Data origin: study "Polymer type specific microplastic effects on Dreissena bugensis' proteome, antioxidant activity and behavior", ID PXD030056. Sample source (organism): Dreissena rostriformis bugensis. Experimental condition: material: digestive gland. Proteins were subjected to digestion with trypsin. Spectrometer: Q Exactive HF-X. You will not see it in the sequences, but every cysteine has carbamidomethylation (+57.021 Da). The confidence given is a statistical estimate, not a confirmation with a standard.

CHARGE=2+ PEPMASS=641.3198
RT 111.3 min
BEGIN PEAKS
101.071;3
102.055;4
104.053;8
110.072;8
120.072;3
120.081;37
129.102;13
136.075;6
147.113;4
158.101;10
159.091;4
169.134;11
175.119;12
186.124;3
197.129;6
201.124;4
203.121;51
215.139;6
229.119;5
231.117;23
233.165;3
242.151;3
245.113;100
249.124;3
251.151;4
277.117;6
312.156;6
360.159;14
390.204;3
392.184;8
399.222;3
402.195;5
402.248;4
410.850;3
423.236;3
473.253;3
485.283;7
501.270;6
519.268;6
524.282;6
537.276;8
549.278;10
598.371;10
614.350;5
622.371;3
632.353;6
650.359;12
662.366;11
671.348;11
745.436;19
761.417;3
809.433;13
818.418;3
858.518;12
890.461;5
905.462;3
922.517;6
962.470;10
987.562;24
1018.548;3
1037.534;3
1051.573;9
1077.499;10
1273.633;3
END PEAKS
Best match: TGKDVIFEFPE
Estimated confidence: 0.99
Modifications: none | Formula: C60H88N12O19 | Matched intensity: 30% | Backbone bonds with an ion: 6 of 10 | Protein match: 40S ribosomal protein S7 (DPMN_084510, A0A9D3YB52) | Precursor neutral mass: 1280.625 Da | Peptide ends: one end was not made by the enzyme
Peaks accounted for:
| m/z | ion |
|---|---|
| 102.055 | E immonium |
| 120.081 | F immonium |
| 245.113 | y2 |
| 390.204 | internal-IFE |
| 392.184 | y3 |
| 402.195 | b4 |
| 501.270 | b5 |
| 519.268 | b9++ |
| 614.350 | b6 |
| 761.417 | b7 |
| 890.461 | b8 |
| 1037.534 | b9 |